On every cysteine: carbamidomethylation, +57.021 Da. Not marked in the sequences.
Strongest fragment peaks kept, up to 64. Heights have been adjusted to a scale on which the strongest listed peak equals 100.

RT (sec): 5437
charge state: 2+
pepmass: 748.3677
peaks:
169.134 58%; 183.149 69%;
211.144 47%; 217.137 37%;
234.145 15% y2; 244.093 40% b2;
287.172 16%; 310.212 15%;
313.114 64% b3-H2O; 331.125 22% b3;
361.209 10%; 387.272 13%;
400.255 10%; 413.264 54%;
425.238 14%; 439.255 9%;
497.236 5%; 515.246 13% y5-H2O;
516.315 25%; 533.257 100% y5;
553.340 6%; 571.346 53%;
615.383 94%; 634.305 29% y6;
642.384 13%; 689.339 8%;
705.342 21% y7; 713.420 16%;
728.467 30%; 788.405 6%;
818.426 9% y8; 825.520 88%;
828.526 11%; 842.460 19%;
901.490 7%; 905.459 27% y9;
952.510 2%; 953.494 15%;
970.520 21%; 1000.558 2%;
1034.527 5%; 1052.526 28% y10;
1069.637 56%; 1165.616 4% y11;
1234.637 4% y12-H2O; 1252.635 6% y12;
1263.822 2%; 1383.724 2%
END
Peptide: DQSLFSLATPSDSK - 99%
Modifications: none
Elemental formula: C64H102N16O25
Calculated monoisotopic mass: 1494.7202 Da
Precursor error: +0.4 ppm
Intensity explained: 31%
Cleavages seen: 9 of 13
Protein: Pentraxin family member (CRP, B5X672)
Position in protein: 70-83
Organism: Salmo salar
Precursor neutral mass: 1494.721 Da
Residues the ladder does not order: D1-Q2, P10-D12, S13-K14
Likely interfering peptide: IGSGLVQEAAPLVDK (2+), giving y3 361.21, y5 571.35, y6 642.38, y7 713.42, y8 842.46, y9 970.52

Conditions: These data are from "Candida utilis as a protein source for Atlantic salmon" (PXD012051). The sample under study is from Salmo salar. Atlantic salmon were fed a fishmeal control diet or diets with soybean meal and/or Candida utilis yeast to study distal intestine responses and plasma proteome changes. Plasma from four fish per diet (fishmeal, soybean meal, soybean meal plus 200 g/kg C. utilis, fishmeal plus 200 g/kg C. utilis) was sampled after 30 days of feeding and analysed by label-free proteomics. Experimental condition: material: blood plasma. The proteins had been digested by trypsin. MS used: Q Exactive.